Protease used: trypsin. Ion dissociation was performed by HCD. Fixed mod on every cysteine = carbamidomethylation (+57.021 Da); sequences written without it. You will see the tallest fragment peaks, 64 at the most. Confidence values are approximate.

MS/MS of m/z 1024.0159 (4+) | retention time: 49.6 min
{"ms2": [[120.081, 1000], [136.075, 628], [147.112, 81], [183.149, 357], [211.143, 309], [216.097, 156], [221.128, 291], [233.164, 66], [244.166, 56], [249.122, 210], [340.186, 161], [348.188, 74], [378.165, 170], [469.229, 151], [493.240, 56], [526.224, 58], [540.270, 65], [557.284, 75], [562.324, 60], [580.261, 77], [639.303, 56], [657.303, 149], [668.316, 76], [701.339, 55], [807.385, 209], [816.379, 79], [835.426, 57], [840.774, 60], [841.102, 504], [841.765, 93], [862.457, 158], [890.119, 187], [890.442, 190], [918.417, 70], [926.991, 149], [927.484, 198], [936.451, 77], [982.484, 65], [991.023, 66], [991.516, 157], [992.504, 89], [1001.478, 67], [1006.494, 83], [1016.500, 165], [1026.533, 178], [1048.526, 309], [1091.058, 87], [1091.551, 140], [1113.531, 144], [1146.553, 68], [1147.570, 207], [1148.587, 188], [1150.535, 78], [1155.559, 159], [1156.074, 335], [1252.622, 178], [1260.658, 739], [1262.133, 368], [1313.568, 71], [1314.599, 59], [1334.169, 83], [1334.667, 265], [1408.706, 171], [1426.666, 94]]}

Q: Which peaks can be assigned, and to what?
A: immonium F at 120.081, immonium Y at 136.075, y1 at 147.112, internal PI-CO at 183.149, internal PI at 211.143, internal SQ at 216.097, a2 at 221.128, b2 at 249.122, internal PIE at 340.186, y3 at 348.188, b3 at 378.165, internal PIEE at 469.229, y5 at 562.324, b5 at 580.261, b7 at 807.385, y23+++ at 840.774, y8 at 862.457, b9-NH3 at 918.417, y17++ at 926.991, y25+++ at 927.484, y18++ at 991.023, y9 at 991.516, y19++ at 1026.533, y10 at 1048.526, y20++ at 1091.058, y20++ M+1 at 1091.551, b11 at 1150.535, y12 at 1260.658, y24++ at 1334.169, b13 at 1426.666

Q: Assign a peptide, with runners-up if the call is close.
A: TFETTQVGASQYLFPIEEAQGQFLFIVGEGDKTINSK (prob. 99%)

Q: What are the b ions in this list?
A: b2, b3, b5, b7, b11 and b13.

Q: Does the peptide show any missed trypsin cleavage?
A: The count is 1, after K32.